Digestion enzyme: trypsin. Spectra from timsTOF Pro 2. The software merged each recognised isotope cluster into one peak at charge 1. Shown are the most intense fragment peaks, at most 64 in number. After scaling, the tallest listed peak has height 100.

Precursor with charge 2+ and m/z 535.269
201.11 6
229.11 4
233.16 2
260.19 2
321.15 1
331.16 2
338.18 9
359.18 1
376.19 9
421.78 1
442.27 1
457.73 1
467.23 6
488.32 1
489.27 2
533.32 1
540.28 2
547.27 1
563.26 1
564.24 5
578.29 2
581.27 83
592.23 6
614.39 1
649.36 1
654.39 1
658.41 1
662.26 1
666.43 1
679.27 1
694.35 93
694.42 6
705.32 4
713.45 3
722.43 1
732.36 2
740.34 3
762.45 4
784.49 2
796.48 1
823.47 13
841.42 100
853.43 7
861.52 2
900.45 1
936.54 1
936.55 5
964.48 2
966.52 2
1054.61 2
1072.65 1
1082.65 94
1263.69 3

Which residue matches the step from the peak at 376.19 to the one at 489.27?
Measured gap 113.08 versus residue mass 113.08: a match to leucine or isoleucine (L/I).

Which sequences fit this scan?
DLFINEYR
P(correct): 0.99

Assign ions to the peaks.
{"y2": 338.18, "y3": 467.23, "y4": 581.27, "y5": 694.35, "y6": 841.42, "b3": 376.19, "b4": 489.27, "b6": 732.36, "y2-NH3": 321.15, "y4-H2O": 563.26, "y4-NH3": 564.24}